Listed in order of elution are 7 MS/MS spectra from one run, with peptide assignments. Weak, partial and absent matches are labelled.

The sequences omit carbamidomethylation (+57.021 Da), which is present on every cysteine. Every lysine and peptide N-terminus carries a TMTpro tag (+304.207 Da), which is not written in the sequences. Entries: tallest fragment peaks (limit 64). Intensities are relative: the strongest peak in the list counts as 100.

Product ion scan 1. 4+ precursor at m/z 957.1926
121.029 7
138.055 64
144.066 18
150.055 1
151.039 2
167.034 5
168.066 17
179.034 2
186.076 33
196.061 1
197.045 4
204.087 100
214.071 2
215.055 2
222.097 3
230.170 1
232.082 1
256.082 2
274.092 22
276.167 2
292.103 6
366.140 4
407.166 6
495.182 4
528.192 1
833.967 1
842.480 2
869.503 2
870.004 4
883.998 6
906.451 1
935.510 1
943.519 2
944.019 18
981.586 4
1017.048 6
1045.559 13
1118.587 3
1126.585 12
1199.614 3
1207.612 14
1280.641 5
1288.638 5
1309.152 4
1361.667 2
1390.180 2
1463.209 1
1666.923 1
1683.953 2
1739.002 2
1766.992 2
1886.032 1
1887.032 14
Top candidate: KEDALN[Glycan:HexNAc6Hex3Fuc1NeuAc1]ETR [0.90]
Elemental formula: C142[13C]14H259N23[15N]4O81
Protein: Clusterin (CLU, P10909)
Fragment matches: 276.17 -> y2 | 981.59 -> b3 | 138.06 -> HexNAc fragment | 144.07 -> HexNAc fragment | 168.07 -> HexNAc-2H2O | 186.08 -> HexNAc-H2O | 204.09 -> HexNAc | 274.09 -> NeuAc-H2O | 292.10 -> NeuAc | 366.14 -> HexHexNAc | 528.19 -> Hex2HexNAc | 842.48 -> Y0++ | 944.02 -> Y1++ | 1017.05 -> Y1+Fuc++ | 1045.56 -> Y2++ | 1118.59 -> Y2+Fuc++ | 1126.59 -> Y3++ | 1207.61 -> Y4++ | 1288.64 -> Y5++ | 1683.95 -> Y0 | 1887.03 -> Y1

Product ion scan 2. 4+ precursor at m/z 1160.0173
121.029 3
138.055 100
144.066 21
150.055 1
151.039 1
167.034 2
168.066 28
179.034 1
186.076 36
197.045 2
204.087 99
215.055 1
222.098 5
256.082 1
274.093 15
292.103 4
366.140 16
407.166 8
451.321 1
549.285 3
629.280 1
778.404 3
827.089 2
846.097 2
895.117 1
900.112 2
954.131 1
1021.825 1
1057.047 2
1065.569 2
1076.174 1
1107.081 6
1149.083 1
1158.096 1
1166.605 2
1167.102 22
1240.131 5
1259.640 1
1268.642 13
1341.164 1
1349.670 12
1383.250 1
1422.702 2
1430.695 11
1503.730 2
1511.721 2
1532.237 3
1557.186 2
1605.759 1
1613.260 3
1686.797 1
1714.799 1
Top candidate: no peptide assigned

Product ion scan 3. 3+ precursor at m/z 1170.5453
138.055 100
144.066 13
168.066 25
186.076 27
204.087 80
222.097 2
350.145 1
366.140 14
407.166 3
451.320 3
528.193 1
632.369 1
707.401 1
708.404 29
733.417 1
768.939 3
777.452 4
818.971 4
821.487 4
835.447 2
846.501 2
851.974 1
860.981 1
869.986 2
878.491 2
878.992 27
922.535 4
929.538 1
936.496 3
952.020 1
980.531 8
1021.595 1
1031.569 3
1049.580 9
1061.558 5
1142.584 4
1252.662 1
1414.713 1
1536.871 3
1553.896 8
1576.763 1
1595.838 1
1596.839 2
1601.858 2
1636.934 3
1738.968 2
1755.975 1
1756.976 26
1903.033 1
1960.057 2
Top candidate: GGNVTLPCK carrying about 1956 Da of N-glycan of unsettled composition [0.90]
Fragment matches: 451.32 -> y1 | 708.40 -> y3 | 821.49 -> y4 | 922.54 -> y5 | 1021.60 -> y6 | 632.37 -> b4 | 733.42 -> b5 | 846.50 -> b6 | 138.06 -> HexNAc fragment | 144.07 -> HexNAc fragment | 168.07 -> HexNAc-2H2O | 186.08 -> HexNAc-H2O | 204.09 -> HexNAc | 366.14 -> HexHexNAc | 528.19 -> Hex2HexNAc | 777.45 -> Y0++ | 878.99 -> Y1++ | 952.02 -> Y1+Fuc++ | 980.53 -> Y2++ | 1061.56 -> Y3++ | 1142.58 -> Y4++ | 1553.90 -> Y0 | 1756.98 -> Y1 | 1903.03 -> Y1+Fuc | 1960.06 -> Y2

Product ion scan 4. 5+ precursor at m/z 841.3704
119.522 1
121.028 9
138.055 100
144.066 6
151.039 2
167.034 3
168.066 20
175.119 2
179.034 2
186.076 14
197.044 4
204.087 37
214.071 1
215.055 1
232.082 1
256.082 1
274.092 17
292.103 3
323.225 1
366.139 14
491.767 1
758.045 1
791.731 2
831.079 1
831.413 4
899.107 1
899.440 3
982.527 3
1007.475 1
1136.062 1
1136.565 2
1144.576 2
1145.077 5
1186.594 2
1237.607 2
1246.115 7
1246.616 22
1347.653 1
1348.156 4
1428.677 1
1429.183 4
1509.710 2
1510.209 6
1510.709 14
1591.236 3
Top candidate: no peptide assigned

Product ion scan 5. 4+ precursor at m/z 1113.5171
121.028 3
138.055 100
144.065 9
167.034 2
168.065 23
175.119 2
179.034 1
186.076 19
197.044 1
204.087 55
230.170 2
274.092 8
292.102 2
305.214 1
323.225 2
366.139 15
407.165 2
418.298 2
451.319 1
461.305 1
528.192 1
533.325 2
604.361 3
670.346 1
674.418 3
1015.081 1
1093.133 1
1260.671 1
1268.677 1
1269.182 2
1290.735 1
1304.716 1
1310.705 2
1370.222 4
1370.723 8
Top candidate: LDAPTNLQFVN[Glycan:HexNAc4Hex5NeuAc1]ETDSTVLVR via the M+1 peak [0.90]
Elemental formula: C178[13C]7H302N32[15N]2O90
Protein: Fibronectin (FN1, P02751)
Fragment matches: 175.12 -> y1 | 674.42 -> y6 | 418.30 -> b1 | 533.33 -> b2 | 604.36 -> b3 | 1304.72 -> b9 | 138.06 -> HexNAc fragment | 144.07 -> HexNAc fragment | 168.07 -> HexNAc-2H2O | 186.08 -> HexNAc-H2O | 204.09 -> HexNAc | 274.09 -> NeuAc-H2O | 292.10 -> NeuAc | 366.14 -> HexHexNAc | 528.19 -> Hex2HexNAc | 1268.68 -> Y0++ | 1370.22 -> Y1++ | 305.21 -> intact tag | 1269.18 -> Y0++ isotope | 1370.72 -> Y1++ isotope

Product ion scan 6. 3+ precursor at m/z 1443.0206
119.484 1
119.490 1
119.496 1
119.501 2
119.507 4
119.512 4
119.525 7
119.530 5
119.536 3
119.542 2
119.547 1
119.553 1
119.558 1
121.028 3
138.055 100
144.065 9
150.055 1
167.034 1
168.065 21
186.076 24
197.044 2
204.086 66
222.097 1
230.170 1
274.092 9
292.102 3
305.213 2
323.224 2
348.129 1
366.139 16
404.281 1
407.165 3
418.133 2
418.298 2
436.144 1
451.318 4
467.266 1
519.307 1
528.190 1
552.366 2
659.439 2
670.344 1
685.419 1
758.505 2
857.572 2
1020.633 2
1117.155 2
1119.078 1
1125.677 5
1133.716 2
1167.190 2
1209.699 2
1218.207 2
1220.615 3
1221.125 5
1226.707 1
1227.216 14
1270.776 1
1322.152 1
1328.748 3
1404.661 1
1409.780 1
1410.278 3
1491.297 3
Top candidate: LLQVVYLHSNNITK, glycosylated (about 2076 Da of glycan, composition uncertain), taking the precursor as the M+1 isotope peak [0.90]
Fragment matches: 451.32 -> y1 | 552.37 -> y2 | 418.30 -> b1 | 659.44 -> b3 | 758.51 -> b4 | 857.57 -> b5 | 1020.63 -> b6 | 1133.72 -> b7 | 1270.78 -> b8 | 138.06 -> HexNAc fragment | 144.07 -> HexNAc fragment | 168.07 -> HexNAc-2H2O | 186.08 -> HexNAc-H2O | 204.09 -> HexNAc | 274.09 -> NeuAc-H2O | 292.10 -> NeuAc | 366.14 -> HexHexNAc | 528.19 -> Hex2HexNAc | 1125.68 -> Y0++ | 1227.22 -> Y1++ | 1328.75 -> Y2++ | 1409.78 -> Y3++ | 305.21 -> intact tag | 1410.28 -> Y3++ isotope

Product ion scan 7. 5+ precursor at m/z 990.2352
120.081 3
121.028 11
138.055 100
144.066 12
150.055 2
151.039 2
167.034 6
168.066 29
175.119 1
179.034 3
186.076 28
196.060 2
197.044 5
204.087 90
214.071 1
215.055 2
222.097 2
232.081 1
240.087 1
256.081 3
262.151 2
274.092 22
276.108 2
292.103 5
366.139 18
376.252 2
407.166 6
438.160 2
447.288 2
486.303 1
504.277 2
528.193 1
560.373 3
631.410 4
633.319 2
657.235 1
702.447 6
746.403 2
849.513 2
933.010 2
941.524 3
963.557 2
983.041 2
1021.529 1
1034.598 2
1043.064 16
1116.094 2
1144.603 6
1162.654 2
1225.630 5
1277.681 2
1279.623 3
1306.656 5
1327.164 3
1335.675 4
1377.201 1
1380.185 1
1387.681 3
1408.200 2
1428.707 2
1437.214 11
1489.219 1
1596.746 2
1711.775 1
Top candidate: unknown

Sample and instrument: The origin of the sample is Homo sapiens. Conditions of this sample: material: aortic valve leaflet; extract: guanidine HCl extract, glycopeptide enriched (HILIC-Z); multiplexed groups: control valve, noncalcified and calcified regions of diseased valve, pooled reference. The digesting enzyme was trypsin. Spectra were recorded on Orbitrap Ascend using HCD fragmentation.